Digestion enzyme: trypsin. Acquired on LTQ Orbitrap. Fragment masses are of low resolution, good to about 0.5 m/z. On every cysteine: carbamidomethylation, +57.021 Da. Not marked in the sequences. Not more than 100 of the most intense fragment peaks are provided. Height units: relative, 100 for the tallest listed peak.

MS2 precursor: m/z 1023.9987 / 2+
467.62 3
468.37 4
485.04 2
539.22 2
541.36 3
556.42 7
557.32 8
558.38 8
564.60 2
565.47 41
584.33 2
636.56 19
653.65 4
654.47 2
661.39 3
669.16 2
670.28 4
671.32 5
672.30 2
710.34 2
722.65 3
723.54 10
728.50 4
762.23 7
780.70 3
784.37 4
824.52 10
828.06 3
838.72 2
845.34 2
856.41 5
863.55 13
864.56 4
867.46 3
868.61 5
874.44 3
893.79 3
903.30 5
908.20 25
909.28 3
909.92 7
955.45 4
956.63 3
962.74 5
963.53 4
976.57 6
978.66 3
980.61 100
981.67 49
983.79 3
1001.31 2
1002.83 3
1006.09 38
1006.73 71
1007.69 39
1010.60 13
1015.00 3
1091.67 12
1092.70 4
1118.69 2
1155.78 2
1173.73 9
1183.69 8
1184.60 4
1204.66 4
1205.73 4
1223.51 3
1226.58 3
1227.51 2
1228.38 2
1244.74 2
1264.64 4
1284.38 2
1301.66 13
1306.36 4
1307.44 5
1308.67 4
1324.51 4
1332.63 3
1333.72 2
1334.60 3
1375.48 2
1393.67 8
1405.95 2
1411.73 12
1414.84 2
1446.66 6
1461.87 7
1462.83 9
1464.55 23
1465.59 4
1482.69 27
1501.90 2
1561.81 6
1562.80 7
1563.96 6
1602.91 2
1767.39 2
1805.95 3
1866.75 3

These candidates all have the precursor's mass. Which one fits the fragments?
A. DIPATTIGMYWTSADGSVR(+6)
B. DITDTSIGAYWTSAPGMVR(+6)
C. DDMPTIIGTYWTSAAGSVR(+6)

The answer is DITDTSIGAYWTSAPGMVR(+6), option B. The counts of b and y ions that match are 4 for A, 20 for B and 5 for C.

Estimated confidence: very high, 99%
Peak assignments: 468.37: y4, 565.47: y5, 636.56: y6, 723.54: y7, 728.50: b7-H2O, 824.52: y8, 856.41: b9-H2O, 874.44: b9, 1010.60: y9, 1155.78: y10-H2O, 1173.73: y10, 1223.51: b11, 1244.74: y11, 1301.66: y12, 1393.67: b13-H2O, 1411.73: b13, 1414.84: y13, 1464.55: b14-H2O, 1465.59: b14-H2O M+1, 1482.69: b14, 1501.90: y14, 1561.81: b15-H2O, 1602.91: y15